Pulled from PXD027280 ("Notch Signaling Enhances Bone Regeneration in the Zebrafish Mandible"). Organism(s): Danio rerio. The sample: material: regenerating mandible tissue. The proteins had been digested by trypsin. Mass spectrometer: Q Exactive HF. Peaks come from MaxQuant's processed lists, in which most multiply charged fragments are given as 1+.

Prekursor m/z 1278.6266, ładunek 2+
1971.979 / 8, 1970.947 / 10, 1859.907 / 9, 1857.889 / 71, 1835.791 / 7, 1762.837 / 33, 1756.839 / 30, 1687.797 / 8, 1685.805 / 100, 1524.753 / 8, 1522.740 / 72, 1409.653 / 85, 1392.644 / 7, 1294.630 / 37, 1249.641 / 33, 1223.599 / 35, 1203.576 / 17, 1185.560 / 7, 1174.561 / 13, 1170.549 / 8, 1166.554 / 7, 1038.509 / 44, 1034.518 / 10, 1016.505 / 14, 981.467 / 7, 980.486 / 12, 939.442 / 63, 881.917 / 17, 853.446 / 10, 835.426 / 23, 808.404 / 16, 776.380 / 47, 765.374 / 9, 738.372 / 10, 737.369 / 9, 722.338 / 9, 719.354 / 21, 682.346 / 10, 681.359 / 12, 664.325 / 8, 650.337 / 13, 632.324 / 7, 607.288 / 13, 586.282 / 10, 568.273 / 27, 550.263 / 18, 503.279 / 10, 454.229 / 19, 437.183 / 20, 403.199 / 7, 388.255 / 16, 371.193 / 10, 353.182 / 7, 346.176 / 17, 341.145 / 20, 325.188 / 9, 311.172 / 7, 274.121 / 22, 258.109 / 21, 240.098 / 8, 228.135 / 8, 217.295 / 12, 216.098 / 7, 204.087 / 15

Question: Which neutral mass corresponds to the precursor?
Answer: Applying (m/z − 1.00728) × 2 yields 2555.239 Da.

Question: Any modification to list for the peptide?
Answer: None.

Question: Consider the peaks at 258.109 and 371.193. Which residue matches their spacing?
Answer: Delta = 113.084; match: leucine or isoleucine (L/I) (residue mass 113.084).

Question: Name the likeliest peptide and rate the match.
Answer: EQINTLTAYLDAGQVYGSEDGLAK
Confidence: 0.98
Could also be: n/a

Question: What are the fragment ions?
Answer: 1685.805 y(16) | 1409.653 y(14) | 1522.740 y(15) | 1857.889 y(18) | 939.442 y(9) | 776.380 y(8) | 1038.509 y(10) | 1294.630 y(13) | 1223.599 y(12) | 1756.839 y(17) | 568.273 b(5)-H2O | 719.354 y(7) | 258.109 b(2) | 388.255 y(4) | 1016.505 b(9)-H2O | 681.359 b(6)-H2O | 1034.518 b(9) | 586.282 b(5) | 371.193 b(3) | 682.346 b(6)-NH3 | 503.279 y(5) | 853.446 b(8)-H2O | 240.098 b(2)-H2O | 228.135 int. IN | 216.098 int. NT | 353.182 b(3)-H2O | 632.324 y(6) | 1392.644 y(14)-NH3

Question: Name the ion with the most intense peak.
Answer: m/z 1685.805 is due to y(16), that is, the last 16 residues (YLDAGQVYGSEDGLAK), charge 1+.